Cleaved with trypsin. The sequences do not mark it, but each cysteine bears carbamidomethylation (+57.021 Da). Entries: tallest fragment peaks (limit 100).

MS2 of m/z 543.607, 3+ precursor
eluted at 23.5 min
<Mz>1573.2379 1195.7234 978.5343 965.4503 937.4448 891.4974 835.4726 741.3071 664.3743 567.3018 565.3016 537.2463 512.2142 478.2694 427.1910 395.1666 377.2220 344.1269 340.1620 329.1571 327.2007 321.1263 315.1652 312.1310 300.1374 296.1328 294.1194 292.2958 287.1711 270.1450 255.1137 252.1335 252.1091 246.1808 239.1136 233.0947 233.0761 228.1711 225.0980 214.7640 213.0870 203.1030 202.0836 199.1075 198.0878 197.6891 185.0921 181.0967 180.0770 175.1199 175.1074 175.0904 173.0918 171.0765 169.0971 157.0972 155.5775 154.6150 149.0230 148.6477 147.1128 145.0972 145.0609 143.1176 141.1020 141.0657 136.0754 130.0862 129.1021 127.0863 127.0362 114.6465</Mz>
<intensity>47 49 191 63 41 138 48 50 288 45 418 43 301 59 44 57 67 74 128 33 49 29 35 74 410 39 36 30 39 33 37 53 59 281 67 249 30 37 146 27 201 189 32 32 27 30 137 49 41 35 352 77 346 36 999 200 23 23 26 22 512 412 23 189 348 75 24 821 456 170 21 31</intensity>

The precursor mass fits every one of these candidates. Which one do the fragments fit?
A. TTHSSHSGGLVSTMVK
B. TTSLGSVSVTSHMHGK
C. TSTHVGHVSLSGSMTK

A
The number of matched b and y ions is 12 for A, 2 for B and 2 for C.

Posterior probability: 99%
Labelled peaks: [(129.1021, "y1-H2O"), (130.0862, "y1-NH3"), (147.1128, "y1"), (175.1074, "a2"), (185.0921, "b2-H2O"), (202.0836, "int(SGG)"), (203.1030, "b2"), (228.1711, "y2-H2O"), (246.1808, "y2"), (294.1194, "int(HSS-H2O)"), (312.1310, "int(HSS)"), (315.1652, "int(SGGL)"), (327.2007, "int(GGLV)"), (340.1620, "b3"), (377.2220, "y3"), (427.1910, "b4"), (478.2694, "y4"), (565.3016, "y5"), (664.3743, "y6"), (891.4974, "y9"), (937.4448, "a10"), (965.4503, "b10"), (978.5343, "y10")]